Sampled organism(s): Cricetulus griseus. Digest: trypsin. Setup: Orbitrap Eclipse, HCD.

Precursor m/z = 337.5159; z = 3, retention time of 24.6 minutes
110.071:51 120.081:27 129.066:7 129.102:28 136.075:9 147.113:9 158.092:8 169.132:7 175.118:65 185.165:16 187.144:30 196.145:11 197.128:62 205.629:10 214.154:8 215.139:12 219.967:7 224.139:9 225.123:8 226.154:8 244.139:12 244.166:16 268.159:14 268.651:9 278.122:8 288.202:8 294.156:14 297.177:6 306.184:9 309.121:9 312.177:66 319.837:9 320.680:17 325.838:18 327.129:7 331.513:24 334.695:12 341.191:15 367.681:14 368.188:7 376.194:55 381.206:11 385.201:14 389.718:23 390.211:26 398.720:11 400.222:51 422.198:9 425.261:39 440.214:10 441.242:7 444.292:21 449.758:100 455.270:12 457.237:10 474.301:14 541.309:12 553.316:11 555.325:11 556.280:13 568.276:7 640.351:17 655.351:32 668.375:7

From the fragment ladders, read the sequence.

From precursor m/z 337.5159 and charge 3+, the neutral mass comes to 1009.526 Da.

y series from the C-terminal end, starting value H2O + H+ (19.018):
y1 175.118: +156.100 = R
y2 312.177: +137.059 = H
y3 425.261: +113.084 = L/I
y4 553.316: +128.055 = Q
y5 640.351: +87.035 = S
Intact peptide (MH+) less the final y ion: 370.18 = an unassigned stretch

So far the sequence reads {370.18}SQLHR, with masses in place of the unread parts. Each L may be isoleucine.

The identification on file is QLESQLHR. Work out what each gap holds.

370.18 = QLE (calculated 370.185)
Its calculated mass is 1009.530 Da, and the precursor gives 1009.526.

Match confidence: almost certain
Fragment ions: 110.071 is immonium H; 158.092 is y1-NH3; 175.118 is y1; 214.154 is a2; 224.139 is b2-H2O; 225.123 is b2-NH3; 268.651 is y4-NH3^2; 312.177 is y2; 320.680 is y5^2; 331.513 is prec-H2O^3; 376.194 is y6-H2O^2; 385.201 is y6^2; 425.261 is y3; 440.214 is b4-H2O; 553.316 is y4; 568.276 is b5-H2O; 640.351 is y5